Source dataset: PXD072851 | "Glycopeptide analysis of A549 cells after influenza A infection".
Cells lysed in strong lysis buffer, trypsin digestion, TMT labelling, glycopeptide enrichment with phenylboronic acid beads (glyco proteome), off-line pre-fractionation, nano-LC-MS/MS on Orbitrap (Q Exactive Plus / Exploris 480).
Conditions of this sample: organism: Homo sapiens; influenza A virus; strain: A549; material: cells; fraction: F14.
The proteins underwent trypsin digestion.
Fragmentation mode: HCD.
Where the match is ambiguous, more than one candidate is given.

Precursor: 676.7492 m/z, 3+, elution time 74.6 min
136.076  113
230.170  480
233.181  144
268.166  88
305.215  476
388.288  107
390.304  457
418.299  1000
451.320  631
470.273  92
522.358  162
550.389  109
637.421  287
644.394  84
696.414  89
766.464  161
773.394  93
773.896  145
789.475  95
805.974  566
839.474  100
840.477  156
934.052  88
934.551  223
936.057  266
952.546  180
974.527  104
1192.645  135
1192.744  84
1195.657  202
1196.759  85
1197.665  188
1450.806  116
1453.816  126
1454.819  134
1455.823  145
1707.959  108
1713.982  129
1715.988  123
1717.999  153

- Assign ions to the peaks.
  418.299 [b1]; 451.320 [y1]; 805.974 [y8^2]; 305.215 [cleaved tag]; 390.304 [a1]; 637.421 [y3]; 952.546 [y5]; 766.464 [y4]; 550.389 [y2]; 974.527 [int(PEK[+304.2071]WE)]; 696.414 [b6^2]; 644.394 [b3]

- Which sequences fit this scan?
  [+304.2071]-LPEK[+304.2071]WESVK[+304.2071] (almost certain, 99%)

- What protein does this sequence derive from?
  Ribosomal L1 domain-containing protein 1 (RSL1D1, O76021, Homo sapiens), residues 241 to 249.